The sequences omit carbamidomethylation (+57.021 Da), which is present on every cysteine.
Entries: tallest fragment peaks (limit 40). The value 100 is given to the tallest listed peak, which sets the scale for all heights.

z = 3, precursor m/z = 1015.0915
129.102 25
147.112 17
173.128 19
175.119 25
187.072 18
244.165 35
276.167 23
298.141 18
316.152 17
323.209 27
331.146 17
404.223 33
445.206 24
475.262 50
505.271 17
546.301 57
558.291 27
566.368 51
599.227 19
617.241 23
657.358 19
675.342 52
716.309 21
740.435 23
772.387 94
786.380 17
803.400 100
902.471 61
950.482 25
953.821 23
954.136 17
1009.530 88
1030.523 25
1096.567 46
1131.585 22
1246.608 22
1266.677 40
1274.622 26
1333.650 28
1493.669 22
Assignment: EAEESAVCAVEDMECSDTQVQEAAQTR (almost certain)
PTMs: only the fixed ones; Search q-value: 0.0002
Annotation: 175.119 = y1, 276.167 = y2, 331.146 = int AVC, 404.223 = y3, 475.262 = y4, 546.301 = y5, 599.227 = b6-H2O, 617.241 = b6, 675.342 = y6, 716.309 = b7, 786.380 = y7-NH3, 803.400 = y7, 902.471 = y8, 1030.523 = y9, 1131.585 = y10, 1246.608 = y11, 1333.650 = y12, 1493.669 = y13

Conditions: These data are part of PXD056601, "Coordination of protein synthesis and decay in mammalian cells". Sample source (organism): Mus musculus. Protease used: trypsin. Run on Orbitrap Exploris 480, fragmented with HCD.